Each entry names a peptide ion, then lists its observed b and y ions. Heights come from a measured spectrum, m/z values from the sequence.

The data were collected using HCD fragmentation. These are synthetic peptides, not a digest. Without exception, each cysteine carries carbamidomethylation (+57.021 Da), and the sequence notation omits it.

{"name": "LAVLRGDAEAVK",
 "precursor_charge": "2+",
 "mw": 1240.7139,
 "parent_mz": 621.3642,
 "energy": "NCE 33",
 "peakList": [[147.1128,559,"y1"],[185.1284,130,"b2"],[246.1812,230,"y2"],[284.1969,50,"b3"],[317.2183,140,"y3"],[398.7374,20,"b8++"],[446.2609,20,"y4"],[463.2587,120,"b9++"],[498.7773,60,"b10++"],[517.2980,100,"y5"],[529.3036,30,"y10++"],[553.3820,50,"b5"],[564.8222,40,"y11++"],[689.3464,40,"y7"],[725.4304,250,"b7"],[796.4676,110,"b8"],[845.4476,20,"y8"],[925.5101,739,"b9"],[958.5316,30,"y9"],[996.5472,999,"b10"],[1057.6000,50,"y10"],[1095.6157,380,"b11"],[1128.6372,30,"y11"]]}

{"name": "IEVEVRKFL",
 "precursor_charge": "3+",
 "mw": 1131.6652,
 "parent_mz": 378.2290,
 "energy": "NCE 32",
 "peakList": [[132.1019,130,"y1"],[243.1339,120,"b2"],[279.1703,100,"y2"],[331.7210,70,"y5++"],[396.2423,90,"y6++"],[407.2653,50,"y3"],[445.7766,170,"y7++"],[501.2926,240,"b8++"],[510.2979,70,"y8++"],[563.3664,190,"y4"],[662.4348,490,"y5"],[791.4774,999,"y6"],[890.5458,70,"y7"]]}

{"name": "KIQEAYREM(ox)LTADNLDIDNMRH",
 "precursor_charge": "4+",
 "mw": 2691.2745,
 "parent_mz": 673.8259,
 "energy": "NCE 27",
 "peakList": [[156.0768,343,"y1"],[242.1863,31,"b2"],[279.1343,94,"y4++"],[312.1779,31,"y2"],[336.6477,62,"y5++"],[393.1898,281,"y6++"],[443.2184,62,"y3"],[450.7032,125,"y7++"],[507.2453,94,"y8++"],[557.2613,187,"y4"],[564.2667,31,"y9++"],[583.2872,31,"b9++"],[639.8292,94,"b10++"],[672.2882,687,"y5"],[690.3530,156,"b11++"],[708.3264,31,"y17+++"],[725.8716,219,"b12++"],[732.0054,62,"y18+++"],[775.0196,62,"y19+++"],[783.3851,468,"b13++"],[785.3723,312,"y6"],[817.7057,187,"y20+++"],[840.4065,999,"b14++"],[846.4089,187,"b21+++"],[855.4005,94,"y21+++"],[896.9485,125,"b15++"],[900.3992,500,"y7"],[902.4036,62,"y15++"],[954.4620,562,"b16++"],[1013.4833,31,"y8"]]}

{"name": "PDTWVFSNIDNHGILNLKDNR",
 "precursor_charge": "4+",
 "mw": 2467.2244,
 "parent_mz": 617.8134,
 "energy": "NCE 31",
 "peakList": [[175.1190,222,"y1"],[213.0870,999,"b2"],[289.1619,866,"y2"],[314.1347,621,"b3"],[380.2090,44,"y6++"],[393.8913,44,"y10+++"],[404.1888,289,"y3"],[431.9056,67,"y11+++"],[436.7511,44,"y7++"],[470.2479,44,"y12+++"],[500.2140,222,"b4"],[507.9426,44,"y13+++"],[521.8038,200,"y9++"],[532.2838,266,"y4"],[545.9569,44,"y14+++"],[574.9676,178,"y15+++"],[590.3333,244,"y10++"],[599.2824,311,"b5"],[623.9904,289,"y16+++"],[645.3679,155,"y5"],[647.3547,311,"y11++"],[657.0132,111,"y17+++"],[704.8682,555,"y12++"],[746.3508,133,"b6"],[759.4108,266,"y6"],[761.4102,266,"y13++"],[765.3782,133,"b20+++"],[818.4317,400,"y14++"],[861.9478,799,"y15++"],[872.4948,222,"y7"],[935.4819,688,"y16++"],[985.0161,333,"y17++"],[1042.6003,244,"y9"],[1179.6593,44,"y10"]]}

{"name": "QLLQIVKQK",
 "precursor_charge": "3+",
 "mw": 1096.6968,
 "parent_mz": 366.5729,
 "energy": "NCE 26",
 "peakList": [[147.1128,267,"y1"],[202.1368,28,"y3++"],[242.1499,647,"b2"],[251.6710,183,"y4++"],[275.1714,394,"y2"],[308.2130,281,"y5++"],[355.2340,366,"b3"],[372.2423,380,"y6++"],[403.2664,760,"y3"],[428.7844,971,"y7++"],[476.3029,141,"b8++"],[483.2926,56,"b4"],[485.3264,211,"y8++"],[502.3347,999,"y4"],[615.4188,999,"y5"],[743.4774,183,"y6"],[856.5615,28,"y7"]]}

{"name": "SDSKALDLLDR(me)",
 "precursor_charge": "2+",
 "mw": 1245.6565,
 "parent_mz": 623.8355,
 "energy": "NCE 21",
 "peakList": [[189.1346,80,"y1"],[290.0983,10,"b3"],[304.1616,20,"y2"],[417.2456,40,"y3"],[418.1932,50,"b4"],[479.2900,70,"y8++"],[489.2303,90,"b5"],[522.8060,999,"y9++"],[530.3297,150,"y4"],[580.3195,10,"y10++"],[602.3144,100,"b6"],[645.3566,130,"y5"],[717.3414,110,"b7"],[758.4407,150,"y6"],[829.4778,250,"y7"],[943.5095,10,"b9"],[1058.5364,70,"b10"]]}

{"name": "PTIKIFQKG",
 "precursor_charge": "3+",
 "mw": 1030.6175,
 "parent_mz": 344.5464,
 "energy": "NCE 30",
 "peakList": [[199.1077,473,"b2"],[204.1343,999,"y2"],[240.1343,434,"y4++"],[277.1891,105,"b5++"],[312.1918,184,"b3"],[332.1928,276,"y3"],[360.7238,289,"y6++"],[440.2867,105,"b4"],[467.7896,263,"y8++"],[479.2613,762,"y4"],[592.3453,473,"y5"],[720.4403,736,"y6"]]}

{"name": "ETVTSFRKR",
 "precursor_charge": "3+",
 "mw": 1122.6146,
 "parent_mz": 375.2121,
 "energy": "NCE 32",
 "peakList": [[175.1190,240,"y1"],[303.2139,50,"y2"],[303.6954,30,"y4++"],[347.2114,260,"y5++"],[397.7352,999,"y6++"],[447.2694,470,"y7++"],[497.7932,80,"y8++"],[693.4155,20,"y5"],[794.4631,20,"y6"]]}

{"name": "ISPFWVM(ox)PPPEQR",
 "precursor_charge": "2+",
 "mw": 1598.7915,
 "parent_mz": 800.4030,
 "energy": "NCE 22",
 "peakList": [[201.1234,10,"b2"],[303.1775,30,"y2"],[445.2445,30,"b4"],[578.2844,30,"y9++"],[626.3256,40,"y5"],[631.3239,80,"b5"],[700.3450,999,"y11++"],[723.3784,659,"y6"],[730.3923,130,"b6"],[743.8610,100,"y12++"],[870.4138,220,"y7"],[877.4277,340,"b7"],[969.4822,140,"y8"],[974.4804,20,"b8"],[1155.5615,60,"y9"]]}

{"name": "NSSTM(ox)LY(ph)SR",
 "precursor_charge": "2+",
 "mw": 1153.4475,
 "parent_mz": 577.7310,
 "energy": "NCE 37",
 "peakList": [[175.1190,320,"y1"],[202.0822,470,"b2"],[262.1510,280,"y2"],[289.1143,20,"b3"],[383.1537,60,"y5++"],[433.6775,60,"y6++"],[505.1806,679,"y3"],[618.2647,999,"y4"],[765.3001,240,"y5"],[866.3478,140,"y6"],[953.3798,120,"y7"]]}

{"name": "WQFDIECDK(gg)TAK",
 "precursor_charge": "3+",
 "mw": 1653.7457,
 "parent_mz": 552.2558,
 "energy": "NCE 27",
 "peakList": [[147.1128,549,"y1"],[218.1499,160,"y2"],[315.1452,350,"b2"],[319.1976,200,"y3"],[418.7002,210,"y6++"],[462.2136,70,"b3"],[483.2215,90,"y7++"],[539.7635,310,"y8++"],[561.3355,260,"y4"],[577.2405,260,"b4"],[597.2770,100,"y9++"],[670.8112,569,"y10++"],[676.3624,999,"y5"],[690.3246,290,"b5"],[734.8405,100,"y11++"],[819.3672,230,"b6"],[836.3931,969,"y6"],[965.4357,410,"y7"]]}

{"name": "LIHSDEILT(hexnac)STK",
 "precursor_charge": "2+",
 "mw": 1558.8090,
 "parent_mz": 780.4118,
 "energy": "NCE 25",
 "peakList": [[147.1128,40,"y1"],[227.1754,70,"b2"],[335.1925,60,"y3"],[364.2343,500,"b3"],[451.2664,60,"b4"],[566.2933,699,"b5"],[667.3277,999,"y10++"],[921.5040,160,"b8"],[1109.5573,80,"y8"],[1196.5892,210,"y9"],[1333.6482,80,"y10"]]}

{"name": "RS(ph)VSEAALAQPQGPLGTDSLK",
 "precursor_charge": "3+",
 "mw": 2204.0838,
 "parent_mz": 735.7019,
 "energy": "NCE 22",
 "peakList": [[147.1128,20,"y1"],[347.2289,10,"y3"],[391.1656,90,"b7++"],[415.7346,30,"y8++"],[444.2453,20,"y9++"],[447.7077,390,"b8++"],[462.2558,10,"y4"],[483.2262,480,"b9++"],[547.2555,110,"b10++"],[556.8010,999,"y11++"],[595.7819,20,"b11++"],[620.3250,50,"y6"],[620.8303,100,"y12++"],[639.2498,10,"b5"],[656.3488,40,"y13++"],[659.8112,30,"b12++"],[688.3219,60,"b13++"],[710.2869,50,"b6"],[712.8908,20,"y14++"],[781.3240,360,"b7"],[793.3903,20,"b15++"],[830.4618,70,"y8"],[887.4833,150,"y9"],[894.4081,260,"b8"],[965.4452,180,"b9"],[1015.5419,30,"y10"],[1093.5038,420,"b10"],[1112.5946,829,"y11"],[1240.6532,50,"y12"]]}

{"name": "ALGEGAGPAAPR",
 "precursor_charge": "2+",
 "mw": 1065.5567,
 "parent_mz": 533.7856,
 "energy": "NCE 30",
 "peakList": [[175.1190,30,"y1"],[185.1284,300,"b2"],[242.1499,170,"b3"],[272.1717,220,"y2"],[284.6637,70,"y6++"],[348.6930,30,"y8++"],[371.1925,70,"b4"],[414.2459,30,"y4"],[428.2140,10,"b5"],[441.7250,70,"y10++"],[498.2671,60,"y11++"],[499.2511,30,"b6"],[511.2987,400,"y5"],[556.2725,30,"b7"],[568.3202,699,"y6"],[639.3573,240,"y7"],[696.3787,829,"y8"],[795.3995,10,"b10"],[825.4213,150,"y9"],[882.4428,999,"y10"]]}